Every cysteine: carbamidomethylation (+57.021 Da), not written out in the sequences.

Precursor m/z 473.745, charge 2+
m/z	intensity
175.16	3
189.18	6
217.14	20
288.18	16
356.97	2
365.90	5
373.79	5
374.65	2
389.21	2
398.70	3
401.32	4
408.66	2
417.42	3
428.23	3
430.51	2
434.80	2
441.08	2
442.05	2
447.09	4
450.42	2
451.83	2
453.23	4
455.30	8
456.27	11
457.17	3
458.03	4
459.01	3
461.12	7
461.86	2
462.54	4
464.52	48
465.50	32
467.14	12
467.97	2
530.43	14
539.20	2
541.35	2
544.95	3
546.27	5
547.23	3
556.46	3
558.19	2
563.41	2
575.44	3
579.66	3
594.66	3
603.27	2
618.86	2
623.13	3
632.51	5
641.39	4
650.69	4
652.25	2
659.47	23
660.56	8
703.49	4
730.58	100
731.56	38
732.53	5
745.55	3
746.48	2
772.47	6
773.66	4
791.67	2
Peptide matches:
1. SEAEEILR 99%
Modified residues: none | Theoretical neutral mass: 945.4767 Da | Share of listed intensity explained: 59% | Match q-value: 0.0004 | Source protein: Methyltransferase type 11 domain-containing protein (SELMODRAFT_150376, D8RVQ4) | Location: 66-73 | Species: Selaginella moellendorffii | Precursor neutral mass: 945.475 Da | Residues whose order the peaks leave open: S1-E2
Fragment ions:
175.16	3	y1
189.18	6	a2
217.14	20	b2
288.18	16	b3
356.97	2	none
365.90	5	none
373.79	5	none
374.65	2	none
389.21	2	none
398.70	3	none
401.32	4	y3
408.66	2	none
417.42	3	none
428.23	3	none
430.51	2	none
434.80	2	none
441.08	2	none
442.05	2	none
447.09	4	none
450.42	2	none
451.83	2	none
453.23	4	none
455.30	8	none
456.27	11	none
457.17	3	none
458.03	4	none
459.01	3	none
461.12	7	none
461.86	2	none
462.54	4	none
464.52	48	prec-H2O^2
465.50	32	none
467.14	12	none
467.97	2	none
530.43	14	y4
539.20	2	none
541.35	2	none
544.95	3	none
546.27	5	b5
547.23	3	none
556.46	3	none
558.19	2	none
563.41	2	none
575.44	3	none
579.66	3	none
594.66	3	none
603.27	2	none
618.86	2	none
623.13	3	none
632.51	5	none
641.39	4	none
650.69	4	none
652.25	2	none
659.47	23	y5
660.56	8	y5 isotope
703.49	4	none
730.58	100	y6
731.56	38	y6 isotope
732.53	5	none
745.55	3	none
746.48	2	none
772.47	6	b7
773.66	4	b7 isotope
791.67	2	none

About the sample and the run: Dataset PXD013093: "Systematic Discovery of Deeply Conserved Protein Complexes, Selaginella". The sample was taken from Selaginella moellendorffii. Conditions of this sample: run type: fraction series; material: green tissue; extract: native protein extract, size exclusion chromatography; fraction: SEC fraction 30. The protein sample was treated with trypsin for digestion. MS used: Orbitrap Fusion Lumos. Fragment tolerance: 0.5 m/z.